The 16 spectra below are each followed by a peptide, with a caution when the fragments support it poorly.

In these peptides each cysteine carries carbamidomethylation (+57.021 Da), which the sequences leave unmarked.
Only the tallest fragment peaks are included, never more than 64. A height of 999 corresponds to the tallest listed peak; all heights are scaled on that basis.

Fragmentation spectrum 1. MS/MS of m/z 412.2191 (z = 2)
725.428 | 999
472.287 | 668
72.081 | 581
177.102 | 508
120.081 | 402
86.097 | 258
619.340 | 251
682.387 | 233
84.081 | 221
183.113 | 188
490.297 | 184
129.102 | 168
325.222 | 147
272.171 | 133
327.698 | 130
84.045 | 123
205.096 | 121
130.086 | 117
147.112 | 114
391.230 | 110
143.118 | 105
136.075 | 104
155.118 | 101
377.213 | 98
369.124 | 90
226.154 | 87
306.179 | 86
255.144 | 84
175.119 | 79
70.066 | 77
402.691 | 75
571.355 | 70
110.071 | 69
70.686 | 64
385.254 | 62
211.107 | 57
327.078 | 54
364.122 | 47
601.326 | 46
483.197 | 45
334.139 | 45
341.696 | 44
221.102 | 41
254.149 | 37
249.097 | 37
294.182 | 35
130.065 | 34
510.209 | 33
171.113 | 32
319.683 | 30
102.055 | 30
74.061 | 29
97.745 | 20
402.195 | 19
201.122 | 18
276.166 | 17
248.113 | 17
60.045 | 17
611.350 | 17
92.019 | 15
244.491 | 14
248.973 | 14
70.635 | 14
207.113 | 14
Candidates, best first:
#1 GFELTTR - confident, 99%
Monoisotopic mass: 822.4236 Da
Interpreted peaks:
mz,ion
472.287,y4-H2O
177.102,a2
120.081,Imm-F
86.097,Imm-L/I
619.340,y5
490.297,y4
84.045,Imm-E-H2O
205.096,b2
377.213,y3
175.119,y1
601.326,y5-H2O
334.139,b3
102.055,Imm-E
74.061,Imm-T
276.166,y2

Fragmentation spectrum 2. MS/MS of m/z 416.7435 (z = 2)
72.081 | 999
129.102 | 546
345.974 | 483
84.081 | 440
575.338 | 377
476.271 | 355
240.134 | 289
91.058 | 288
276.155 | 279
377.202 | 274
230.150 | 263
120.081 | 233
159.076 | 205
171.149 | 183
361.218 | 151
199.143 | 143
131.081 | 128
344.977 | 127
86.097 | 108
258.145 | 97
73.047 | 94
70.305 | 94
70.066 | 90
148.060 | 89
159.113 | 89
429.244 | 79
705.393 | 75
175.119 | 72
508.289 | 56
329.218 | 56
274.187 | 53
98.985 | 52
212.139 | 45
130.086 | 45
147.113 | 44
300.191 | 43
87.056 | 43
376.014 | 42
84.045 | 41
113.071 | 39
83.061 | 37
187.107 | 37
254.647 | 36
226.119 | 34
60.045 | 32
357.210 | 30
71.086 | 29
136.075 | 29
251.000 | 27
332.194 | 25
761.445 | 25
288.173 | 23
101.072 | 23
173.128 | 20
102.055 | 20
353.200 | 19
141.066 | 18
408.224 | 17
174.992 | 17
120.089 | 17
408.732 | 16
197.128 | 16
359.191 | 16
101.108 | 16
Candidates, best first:
#1 ASVVVTKE - confident, 99%
Monoisotopic mass: 831.4702 Da
Interpreted peaks:
mz,ion
72.081,Imm-V
84.081,Imm-K-NH3
575.338,y5
476.271,y4
240.134,b3-H2O
276.155,y2
377.202,y3
230.150,a3
159.076,b2
171.149,VV-CO internal
199.143,VV internal
131.081,a2
258.145,b3
148.060,y1
159.113,SV-CO internal
329.218,a4
300.191,VVT internal
84.045,Imm-E-H2O
187.107,SV internal
60.045,Imm-S
357.210,b4
761.445,y7
288.173,y5^2
102.055,Imm-E
141.066,b2-H2O
408.224,precursor-NH3^2
359.191,y3-H2O
101.108,Imm-K

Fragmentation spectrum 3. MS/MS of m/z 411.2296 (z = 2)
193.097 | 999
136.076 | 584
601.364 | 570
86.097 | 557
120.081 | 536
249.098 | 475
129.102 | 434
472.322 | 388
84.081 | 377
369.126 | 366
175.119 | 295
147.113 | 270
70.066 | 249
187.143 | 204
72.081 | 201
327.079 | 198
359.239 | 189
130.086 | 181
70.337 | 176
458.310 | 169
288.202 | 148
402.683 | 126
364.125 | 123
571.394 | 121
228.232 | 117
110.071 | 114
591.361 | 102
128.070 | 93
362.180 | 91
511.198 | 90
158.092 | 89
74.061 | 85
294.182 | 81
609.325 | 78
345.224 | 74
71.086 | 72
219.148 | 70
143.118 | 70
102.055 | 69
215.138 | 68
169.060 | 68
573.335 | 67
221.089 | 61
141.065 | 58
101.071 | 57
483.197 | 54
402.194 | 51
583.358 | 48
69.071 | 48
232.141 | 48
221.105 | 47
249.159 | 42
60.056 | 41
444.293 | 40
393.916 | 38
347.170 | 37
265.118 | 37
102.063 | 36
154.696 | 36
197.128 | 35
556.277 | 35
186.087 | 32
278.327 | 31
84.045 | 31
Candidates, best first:
#1 GYEIALR - confident, 98%
Monoisotopic mass: 820.4443 Da
Interpreted peaks:
mz,ion
193.097,a2
136.076,Imm-Y
601.364,y5
86.097,Imm-L/I
472.322,y4
175.119,y1
359.239,y3
288.202,y2
158.092,y1-NH3
102.055,Imm-E
221.089,b2
583.358,y5-H2O
84.045,Imm-E-H2O

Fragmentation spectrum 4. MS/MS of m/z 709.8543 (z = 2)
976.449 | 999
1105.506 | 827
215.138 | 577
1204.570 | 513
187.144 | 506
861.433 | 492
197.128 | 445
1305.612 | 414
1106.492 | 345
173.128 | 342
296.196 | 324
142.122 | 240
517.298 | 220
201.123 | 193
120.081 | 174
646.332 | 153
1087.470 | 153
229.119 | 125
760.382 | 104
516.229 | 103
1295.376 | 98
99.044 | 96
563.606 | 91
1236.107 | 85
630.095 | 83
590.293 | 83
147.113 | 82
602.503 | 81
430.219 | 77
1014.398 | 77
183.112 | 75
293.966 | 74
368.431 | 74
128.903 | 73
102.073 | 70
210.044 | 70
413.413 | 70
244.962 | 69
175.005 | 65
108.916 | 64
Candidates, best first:
#1 ITVEDTNEEQLK - confident, 99%
Monoisotopic mass: 1417.6937 Da
Interpreted peaks:
mz,ion
976.449,y8
1105.506,y9
215.138,b2
1204.570,y10
187.144,a2
861.433,y7
197.128,b2-H2O
1305.612,y11
173.128,TV-CO internal
296.196,b3-H2O
517.298,y4
201.123,TV internal
646.332,y5
229.119,VE internal
760.382,y6
147.113,y1
183.112,TV-H2O internal

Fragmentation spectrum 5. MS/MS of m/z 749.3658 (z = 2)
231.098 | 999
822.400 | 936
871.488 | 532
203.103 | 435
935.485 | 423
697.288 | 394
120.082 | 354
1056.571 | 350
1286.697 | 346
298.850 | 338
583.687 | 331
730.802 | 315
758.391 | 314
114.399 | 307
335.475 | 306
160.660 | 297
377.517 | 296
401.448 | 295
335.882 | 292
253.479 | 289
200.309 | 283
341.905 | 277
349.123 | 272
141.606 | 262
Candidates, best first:
#1 TEFNAITAENIM(ox)K - fairly confident, 90%
Monoisotopic mass: 1496.7181 Da
Interpreted peaks:
mz,ion
231.098,b2
822.400,y7
871.488,y8-CH4SO
203.103,a2
935.485,y8
120.082,Imm-F
1056.571,y10-CH4SO

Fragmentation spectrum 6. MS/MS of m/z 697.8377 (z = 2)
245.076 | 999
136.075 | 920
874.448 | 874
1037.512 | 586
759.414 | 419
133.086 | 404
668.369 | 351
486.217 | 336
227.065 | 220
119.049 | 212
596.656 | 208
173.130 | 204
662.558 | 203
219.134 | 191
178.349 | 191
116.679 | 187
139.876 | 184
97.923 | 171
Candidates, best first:
#1 EDIYDAIDALEK - fairly confident, 90%
Monoisotopic mass: 1393.6613 Da
Interpreted peaks:
mz,ion
245.076,b2
136.075,Imm-Y
874.448,y8
1037.512,y9
759.414,y7
227.065,b2-H2O

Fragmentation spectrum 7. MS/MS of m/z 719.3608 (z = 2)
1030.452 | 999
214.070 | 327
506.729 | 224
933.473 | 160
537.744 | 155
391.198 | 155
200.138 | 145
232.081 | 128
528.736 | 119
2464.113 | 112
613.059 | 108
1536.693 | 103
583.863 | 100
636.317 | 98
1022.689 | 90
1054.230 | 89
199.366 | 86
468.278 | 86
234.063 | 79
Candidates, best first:
#1 NLYNPSIGLM(ox)SGR - fairly confident, 90%
Monoisotopic mass: 1436.7082 Da
Interpreted peaks:
mz,ion
933.473,y9
391.198,b3
200.138,a2
636.317,y6

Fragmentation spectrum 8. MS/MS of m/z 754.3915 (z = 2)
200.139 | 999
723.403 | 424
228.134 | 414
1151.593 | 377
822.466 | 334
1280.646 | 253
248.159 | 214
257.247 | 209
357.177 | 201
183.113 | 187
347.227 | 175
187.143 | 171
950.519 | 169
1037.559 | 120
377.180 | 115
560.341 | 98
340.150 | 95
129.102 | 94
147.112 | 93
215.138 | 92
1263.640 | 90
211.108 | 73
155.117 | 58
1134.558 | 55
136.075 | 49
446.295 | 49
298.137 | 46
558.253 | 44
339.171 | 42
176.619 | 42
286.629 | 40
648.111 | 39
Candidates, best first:
#1 NLENSQVYNVVTK - confident, 99%
Monoisotopic mass: 1506.7678 Da
Interpreted peaks:
mz,ion
200.139,a2
723.403,y6
228.134,b2
1151.593,y10
822.466,y7
1280.646,y11
248.159,y2
357.177,b3
347.227,y3
950.519,y8
1037.559,y9
377.180,VYN internal
560.341,y5
340.150,b3-NH3
129.102,y1-H2O
147.112,y1
1263.640,y11-NH3
211.108,b2-NH3
1134.558,y10-NH3
136.075,Imm-Y
446.295,y4
558.253,b5
339.171,b3-H2O

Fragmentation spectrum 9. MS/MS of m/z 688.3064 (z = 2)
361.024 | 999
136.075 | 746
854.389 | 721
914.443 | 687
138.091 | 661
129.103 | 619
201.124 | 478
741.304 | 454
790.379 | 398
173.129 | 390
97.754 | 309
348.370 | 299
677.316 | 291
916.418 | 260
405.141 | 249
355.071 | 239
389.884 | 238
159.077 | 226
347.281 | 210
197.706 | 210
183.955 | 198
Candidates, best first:
#1 DGSYVITM(ox)SDGSK - tentative, 60%
Interpreted peaks:
mz,ion
136.075,Imm-Y
854.389,y8
129.103,y1-H2O
741.304,y7
405.141,b4-H2O

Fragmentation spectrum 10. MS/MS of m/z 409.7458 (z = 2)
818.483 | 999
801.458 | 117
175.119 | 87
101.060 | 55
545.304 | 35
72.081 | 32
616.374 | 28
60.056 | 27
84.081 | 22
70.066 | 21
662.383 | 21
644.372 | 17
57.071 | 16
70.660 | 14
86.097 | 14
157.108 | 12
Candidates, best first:
#1 RSTSIVR - fairly confident, 90%
Monoisotopic mass: 817.4770 Da
Interpreted peaks:
mz,ion
818.483,precursor
175.119,y1
545.304,b5
72.081,Imm-V
616.374,a6
662.383,y6
644.372,b6
86.097,Imm-L/I
157.108,y1-H2O

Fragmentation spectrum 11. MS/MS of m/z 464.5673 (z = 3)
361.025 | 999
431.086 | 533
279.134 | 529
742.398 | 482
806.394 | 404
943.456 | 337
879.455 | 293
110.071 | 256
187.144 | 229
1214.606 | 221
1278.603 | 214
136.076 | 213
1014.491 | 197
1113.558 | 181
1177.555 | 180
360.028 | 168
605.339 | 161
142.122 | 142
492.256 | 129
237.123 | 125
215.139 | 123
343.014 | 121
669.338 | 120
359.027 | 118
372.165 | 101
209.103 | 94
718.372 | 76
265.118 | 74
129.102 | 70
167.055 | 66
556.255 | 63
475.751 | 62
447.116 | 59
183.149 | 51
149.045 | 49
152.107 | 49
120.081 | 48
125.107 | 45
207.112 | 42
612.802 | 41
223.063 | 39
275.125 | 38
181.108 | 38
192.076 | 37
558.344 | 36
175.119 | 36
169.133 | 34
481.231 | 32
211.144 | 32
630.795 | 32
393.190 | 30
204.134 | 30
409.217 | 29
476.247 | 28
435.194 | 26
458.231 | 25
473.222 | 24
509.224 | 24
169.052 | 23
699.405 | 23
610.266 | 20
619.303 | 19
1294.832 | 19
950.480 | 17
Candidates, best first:
#1 LTYAHHIM(ox)FSR - confident, 99%
Monoisotopic mass: 1390.6816 Da
Interpreted peaks:
mz,ion
742.398,y6-CH4SO
806.394,y6
943.456,y7
879.455,y7-CH4SO
110.071,Imm-H
187.144,a2
1214.606,y10-CH4SO
1278.603,y10
136.076,Imm-Y
1014.491,y8
1113.558,y9-CH4SO
1177.555,y9
605.339,y5-CH4SO
492.256,y4-CH4SO
215.139,b2
669.338,y5
372.165,YAH internal
556.255,y4
120.081,Imm-F
175.119,y1
630.795,y10-H2O^2
393.190,y9^3
409.217,y3
509.224,YAHH internal

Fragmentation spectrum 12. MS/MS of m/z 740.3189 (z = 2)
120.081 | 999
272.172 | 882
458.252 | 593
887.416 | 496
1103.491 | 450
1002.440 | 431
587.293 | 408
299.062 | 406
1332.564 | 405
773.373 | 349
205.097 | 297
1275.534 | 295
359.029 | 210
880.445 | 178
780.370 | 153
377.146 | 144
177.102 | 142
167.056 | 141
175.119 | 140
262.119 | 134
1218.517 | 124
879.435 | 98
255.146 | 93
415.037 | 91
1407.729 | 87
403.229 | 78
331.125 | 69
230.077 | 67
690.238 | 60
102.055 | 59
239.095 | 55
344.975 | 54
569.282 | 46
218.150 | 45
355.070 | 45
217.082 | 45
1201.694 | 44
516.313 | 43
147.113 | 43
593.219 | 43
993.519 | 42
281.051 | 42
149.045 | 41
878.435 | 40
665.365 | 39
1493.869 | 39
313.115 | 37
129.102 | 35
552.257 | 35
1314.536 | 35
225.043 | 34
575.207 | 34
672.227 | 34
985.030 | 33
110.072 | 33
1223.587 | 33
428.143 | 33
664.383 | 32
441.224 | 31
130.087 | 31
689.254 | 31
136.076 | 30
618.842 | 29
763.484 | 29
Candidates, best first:
#1 FGGDTDNWEWPR - confident, 99%
Monoisotopic mass: 1478.6215 Da
Interpreted peaks:
mz,ion
120.081,Imm-F
272.172,y2
458.252,y3
887.416,y6
1103.491,y8
1002.440,y7
587.293,y4
1332.564,y11
773.373,y5
205.097,b2
1275.534,y10
377.146,b4
177.102,a2
175.119,y1
262.119,b3
1218.517,y9
255.146,y2-NH3
331.125,TDN internal
230.077,DN internal
690.238,b7-NH3
102.055,Imm-E
569.282,y4-H2O
217.082,DT internal
593.219,b6
313.115,TDN-H2O internal
575.207,b6-H2O
441.224,y3-NH3
689.254,b7-H2O

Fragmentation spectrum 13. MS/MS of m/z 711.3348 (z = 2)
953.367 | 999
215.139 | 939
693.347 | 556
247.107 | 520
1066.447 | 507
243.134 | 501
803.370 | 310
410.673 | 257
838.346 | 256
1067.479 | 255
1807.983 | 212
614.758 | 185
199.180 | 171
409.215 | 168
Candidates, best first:
#1 EILIDCDWTEK - fairly confident, 90%
Monoisotopic mass: 1420.6544 Da
Interpreted peaks:
mz,ion
953.367,y7
215.139,a2
1066.447,y8
243.134,b2
410.673,y6-H2O^2
838.346,y6

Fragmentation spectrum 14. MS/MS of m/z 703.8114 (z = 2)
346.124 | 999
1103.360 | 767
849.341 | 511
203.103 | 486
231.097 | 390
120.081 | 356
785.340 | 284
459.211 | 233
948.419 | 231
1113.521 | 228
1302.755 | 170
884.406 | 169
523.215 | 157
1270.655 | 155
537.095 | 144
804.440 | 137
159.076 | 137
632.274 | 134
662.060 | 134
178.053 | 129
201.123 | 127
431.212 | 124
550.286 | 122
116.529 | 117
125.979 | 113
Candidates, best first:
#1 TEDLVYYNM(ox)DK - confident, 99%
Monoisotopic mass: 1405.6071 Da
Interpreted peaks:
mz,ion
346.124,b3
849.341,y6
203.103,a2
231.097,b2
459.211,b4
948.419,y7
884.406,b7
523.215,y4
431.212,a4

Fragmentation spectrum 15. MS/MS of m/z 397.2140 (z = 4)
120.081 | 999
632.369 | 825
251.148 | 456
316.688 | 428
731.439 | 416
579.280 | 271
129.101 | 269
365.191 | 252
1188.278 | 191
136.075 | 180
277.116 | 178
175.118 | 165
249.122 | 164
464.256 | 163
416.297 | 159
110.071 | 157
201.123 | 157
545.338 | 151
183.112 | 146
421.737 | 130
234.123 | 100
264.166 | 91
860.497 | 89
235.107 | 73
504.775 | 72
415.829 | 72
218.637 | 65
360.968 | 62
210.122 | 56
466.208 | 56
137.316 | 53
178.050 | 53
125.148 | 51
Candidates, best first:
#1 LHNVDFEVSEIKR - confident, 99%
Monoisotopic mass: 1584.8260 Da
Interpreted peaks:
mz,ion
120.081,Imm-F
632.369,y5
251.148,b2
316.688,y5^2
731.439,y6
579.280,b5
365.191,b3
277.116,FE internal
175.118,y1
249.122,FE-CO internal
464.256,b4
416.297,y3
110.071,Imm-H
545.338,y4
421.737,y7-H2O^2
264.166,y4-H2O^2

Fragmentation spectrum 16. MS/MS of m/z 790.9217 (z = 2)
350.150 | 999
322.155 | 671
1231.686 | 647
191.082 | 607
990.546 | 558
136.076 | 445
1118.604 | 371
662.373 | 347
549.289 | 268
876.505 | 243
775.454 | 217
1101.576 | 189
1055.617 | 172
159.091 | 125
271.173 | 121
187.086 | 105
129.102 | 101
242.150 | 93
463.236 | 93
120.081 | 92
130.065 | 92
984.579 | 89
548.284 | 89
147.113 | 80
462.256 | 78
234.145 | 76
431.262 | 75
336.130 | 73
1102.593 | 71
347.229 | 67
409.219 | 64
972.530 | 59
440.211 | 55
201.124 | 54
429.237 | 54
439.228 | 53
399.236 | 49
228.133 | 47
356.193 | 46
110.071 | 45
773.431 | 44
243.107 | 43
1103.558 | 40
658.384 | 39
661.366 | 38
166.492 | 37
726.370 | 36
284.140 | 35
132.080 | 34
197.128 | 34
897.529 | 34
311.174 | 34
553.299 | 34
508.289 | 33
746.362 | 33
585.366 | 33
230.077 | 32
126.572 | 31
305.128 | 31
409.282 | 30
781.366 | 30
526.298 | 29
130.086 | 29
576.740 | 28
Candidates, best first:
#1 YWLQNTILSDLSK - confident, 99%
Monoisotopic mass: 1579.8246 Da
Interpreted peaks:
mz,ion
350.150,b2
322.155,a2
1231.686,y11
990.546,y9
136.076,Imm-Y
1118.604,y10
662.373,y6
549.289,y5
876.505,y8
775.454,y7
1101.576,b9-H2O
159.091,Imm-W
129.102,y1-H2O
242.150,LQ internal
463.236,b3
147.113,y1
462.256,y4
234.145,y2
347.229,y3
972.530,y9-H2O
201.124,LS internal
429.237,ILSD internal
356.193,LQN internal
243.107,QN internal
130.086,y1-NH3

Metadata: Organism(s): Flavobacterium johnsoniae. Protease: trypsin. Instrument | Q Exactive Plus. Multiply charged fragments may be listed at their singly charged m/z, since the data were charge-deconvoluted.